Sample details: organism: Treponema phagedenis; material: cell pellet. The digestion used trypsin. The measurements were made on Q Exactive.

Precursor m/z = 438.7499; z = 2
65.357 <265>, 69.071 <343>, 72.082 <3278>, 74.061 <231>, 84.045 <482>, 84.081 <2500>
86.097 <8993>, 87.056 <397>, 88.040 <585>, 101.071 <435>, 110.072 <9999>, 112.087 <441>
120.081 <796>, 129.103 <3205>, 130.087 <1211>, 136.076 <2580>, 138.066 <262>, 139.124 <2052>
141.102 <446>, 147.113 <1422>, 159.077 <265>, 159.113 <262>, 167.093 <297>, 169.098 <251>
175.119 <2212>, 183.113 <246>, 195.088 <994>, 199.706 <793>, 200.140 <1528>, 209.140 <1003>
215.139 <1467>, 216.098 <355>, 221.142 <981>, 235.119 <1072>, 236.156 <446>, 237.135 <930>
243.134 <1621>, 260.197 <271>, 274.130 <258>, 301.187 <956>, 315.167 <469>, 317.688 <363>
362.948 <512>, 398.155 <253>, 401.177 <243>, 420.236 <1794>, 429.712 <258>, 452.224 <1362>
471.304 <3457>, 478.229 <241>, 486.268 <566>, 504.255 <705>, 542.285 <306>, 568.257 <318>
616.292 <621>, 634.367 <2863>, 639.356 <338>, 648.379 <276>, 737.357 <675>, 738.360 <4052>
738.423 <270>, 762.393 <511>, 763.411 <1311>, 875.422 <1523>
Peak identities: y1+ 175.119, y4+ 471.304, y4++ 236.156, y5+ 634.367, y5++ 317.688, y6+ 763.411, b2+ 243.134, a2+ 215.139, immonium E-H2O 84.045, immonium K-NH3 84.081, immonium L/I 86.097, immonium R-NH3 112.087, immonium Y 136.076
Candidates, best first:
#1 IEYPAKR (confidence 0.90)
Modifications: none; Formula: C40H65N11O11; Theoretical neutral mass: 875.4865 Da; Precursor mass error: -1.4 ppm; Intensity explained: 36%; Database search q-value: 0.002; Neutral mass: 875.485 Da; Order not shown by the fragments: P4-K6